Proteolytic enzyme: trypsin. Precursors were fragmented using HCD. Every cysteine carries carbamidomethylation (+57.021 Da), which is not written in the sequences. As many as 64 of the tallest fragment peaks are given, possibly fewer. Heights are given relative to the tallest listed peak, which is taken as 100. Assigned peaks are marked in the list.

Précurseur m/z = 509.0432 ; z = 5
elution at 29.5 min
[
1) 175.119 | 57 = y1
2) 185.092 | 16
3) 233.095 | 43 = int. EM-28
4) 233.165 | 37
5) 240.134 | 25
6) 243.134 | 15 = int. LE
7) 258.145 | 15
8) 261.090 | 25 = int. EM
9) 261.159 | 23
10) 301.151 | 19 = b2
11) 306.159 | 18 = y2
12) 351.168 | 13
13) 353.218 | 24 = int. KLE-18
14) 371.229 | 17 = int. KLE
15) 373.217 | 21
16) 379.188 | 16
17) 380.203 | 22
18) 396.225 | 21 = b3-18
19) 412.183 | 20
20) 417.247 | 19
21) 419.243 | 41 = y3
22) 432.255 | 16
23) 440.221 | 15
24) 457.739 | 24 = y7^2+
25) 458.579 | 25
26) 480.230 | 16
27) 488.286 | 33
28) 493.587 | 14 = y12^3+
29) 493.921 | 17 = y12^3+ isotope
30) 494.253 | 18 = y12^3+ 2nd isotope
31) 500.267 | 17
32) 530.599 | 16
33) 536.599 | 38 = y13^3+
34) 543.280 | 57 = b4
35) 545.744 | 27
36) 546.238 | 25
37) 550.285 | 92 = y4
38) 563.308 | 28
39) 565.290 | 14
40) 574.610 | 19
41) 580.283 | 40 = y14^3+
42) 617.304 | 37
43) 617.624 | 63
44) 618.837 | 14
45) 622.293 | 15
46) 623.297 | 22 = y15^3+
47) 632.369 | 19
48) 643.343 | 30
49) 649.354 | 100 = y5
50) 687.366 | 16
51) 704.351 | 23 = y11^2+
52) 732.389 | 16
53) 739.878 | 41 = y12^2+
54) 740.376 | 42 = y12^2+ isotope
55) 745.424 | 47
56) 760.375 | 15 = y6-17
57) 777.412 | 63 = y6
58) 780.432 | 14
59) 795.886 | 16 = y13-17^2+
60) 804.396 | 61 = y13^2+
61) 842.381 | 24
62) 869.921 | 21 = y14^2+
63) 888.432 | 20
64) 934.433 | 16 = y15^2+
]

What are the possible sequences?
{"[Carbamyl]-EKLEMEMEAARHEHQVMLMR": "very strong"}

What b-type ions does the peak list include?
b2 and b4.

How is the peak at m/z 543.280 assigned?
The signal at m/z 543.280 is annotated b4: the first 4 residues (EKLE), charge 1+.

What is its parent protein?
Non-POU domain-containing octamer-binding protein (NONO, Q15233), residues 294 to 313.